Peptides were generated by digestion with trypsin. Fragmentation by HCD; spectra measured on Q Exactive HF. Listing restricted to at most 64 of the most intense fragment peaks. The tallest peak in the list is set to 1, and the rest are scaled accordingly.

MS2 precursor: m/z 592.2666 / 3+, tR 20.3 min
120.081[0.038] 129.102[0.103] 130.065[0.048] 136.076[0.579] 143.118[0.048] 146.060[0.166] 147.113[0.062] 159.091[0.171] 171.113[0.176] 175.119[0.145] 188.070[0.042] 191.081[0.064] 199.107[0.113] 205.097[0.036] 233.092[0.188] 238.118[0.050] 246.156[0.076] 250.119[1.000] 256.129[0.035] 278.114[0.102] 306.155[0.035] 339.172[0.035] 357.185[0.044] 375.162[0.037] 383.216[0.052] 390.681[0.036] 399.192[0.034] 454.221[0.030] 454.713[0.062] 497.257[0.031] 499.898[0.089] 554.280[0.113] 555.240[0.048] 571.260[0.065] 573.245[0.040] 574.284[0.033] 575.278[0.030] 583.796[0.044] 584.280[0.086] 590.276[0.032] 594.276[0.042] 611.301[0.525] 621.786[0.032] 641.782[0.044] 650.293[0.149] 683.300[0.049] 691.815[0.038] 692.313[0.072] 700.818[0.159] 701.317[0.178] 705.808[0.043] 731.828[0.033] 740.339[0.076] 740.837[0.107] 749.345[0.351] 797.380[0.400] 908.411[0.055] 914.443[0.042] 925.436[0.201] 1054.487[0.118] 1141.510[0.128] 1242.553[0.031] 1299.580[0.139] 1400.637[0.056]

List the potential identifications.
1. NYPTGTSEQWGGNHAR (secure)

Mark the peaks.
175.119 -> y1 | 246.156 -> y2 | 383.216 -> y3 | 497.257 -> y4 | 554.280 -> y5 | 611.301 -> y6 | 306.155 -> y6++ | 797.380 -> y7 | 399.192 -> y7++ | 925.436 -> y8 | 1054.487 -> y9 | 1141.510 -> y10 | 571.260 -> y10++ | 1242.553 -> y11 | 621.786 -> y11++ | 1299.580 -> y12 | 650.293 -> y12++ | 1400.637 -> y13 | 700.818 -> y13++ | 749.345 -> y14++ | 499.898 -> y14+++ | 278.114 -> b2 | 375.162 -> b3 | 594.276 -> y6-NH3 | 390.681 -> y7-NH3++ | 908.411 -> y8-NH3 | 454.713 -> y8-NH3++ | 641.782 -> y12-NH3++ | 691.815 -> y13-H2O++ | 692.313 -> y13-NH3++ | 740.339 -> y14-H2O++ | 740.837 -> y14-NH3++ | 250.119 -> a2 | 171.113 -> int PT-CO | 199.107 -> int PT | 238.118 -> int PTG-H2O | 256.129 -> int PTG | 136.076 -> imm(Y) | 159.091 -> imm(W) | 701.317 -> y13++ isotope